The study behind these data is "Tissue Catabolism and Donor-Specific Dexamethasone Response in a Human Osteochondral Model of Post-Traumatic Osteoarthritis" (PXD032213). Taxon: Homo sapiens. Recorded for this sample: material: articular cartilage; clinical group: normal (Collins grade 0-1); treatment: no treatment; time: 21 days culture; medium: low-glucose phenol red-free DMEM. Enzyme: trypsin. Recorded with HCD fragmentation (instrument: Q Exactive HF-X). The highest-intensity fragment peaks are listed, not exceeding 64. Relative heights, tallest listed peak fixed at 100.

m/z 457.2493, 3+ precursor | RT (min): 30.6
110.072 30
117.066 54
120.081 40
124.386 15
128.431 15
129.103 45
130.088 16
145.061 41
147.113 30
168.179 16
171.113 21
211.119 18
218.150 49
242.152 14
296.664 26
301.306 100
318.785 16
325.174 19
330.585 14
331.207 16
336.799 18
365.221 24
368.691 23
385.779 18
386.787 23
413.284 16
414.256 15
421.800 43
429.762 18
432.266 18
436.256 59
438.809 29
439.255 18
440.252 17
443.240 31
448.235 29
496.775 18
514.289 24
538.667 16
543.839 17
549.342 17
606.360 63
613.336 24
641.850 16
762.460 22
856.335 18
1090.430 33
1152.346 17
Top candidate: SGPTHQGVGLAFAK
Assignment confidence: 0.99
PTMs: none; Formula: C61H96N18O18; Calculated mass: 1368.7150 Da; Intensity explained: 44%; From protein: Cartilage oligomeric matrix protein (COMP, P49747); Taxon: Homo sapiens; Measured neutral mass: 1368.726 Da; Residues the ladder does not order: P3-T4, H5-Q6, G7-V8
Assigned peaks:
110.072 30 immonium H
117.066 54 a2
120.081 40 immonium F
124.386 15 unknown
128.431 15 unknown
129.103 45 y1-H2O
130.088 16 y1-NH3
145.061 41 b2
147.113 30 y1
168.179 16 unknown
171.113 21 unknown
211.119 18 unknown
218.150 49 y2
242.152 14 int. GLA
296.664 26 unknown
301.306 100 unknown
318.785 16 unknown
325.174 19 unknown
330.585 14 unknown
331.207 16 unknown
336.799 18 unknown
365.221 24 y3
368.691 23 unknown
385.779 18 unknown
386.787 23 unknown
413.284 16 unknown
414.256 15 unknown
421.800 43 unknown
429.762 18 unknown
432.266 18 unknown
436.256 59 y4
438.809 29 unknown
439.255 18 unknown
440.252 17 unknown
443.240 31 unknown
448.235 29 unknown
496.775 18 unknown
514.289 24 y10 2+
538.667 16 unknown
543.839 17 unknown
549.342 17 y5
606.360 63 y6
613.336 24 y12 2+
641.850 16 y13 2+
762.460 22 y8
856.335 18 unknown
1090.430 33 unknown
1152.346 17 unknown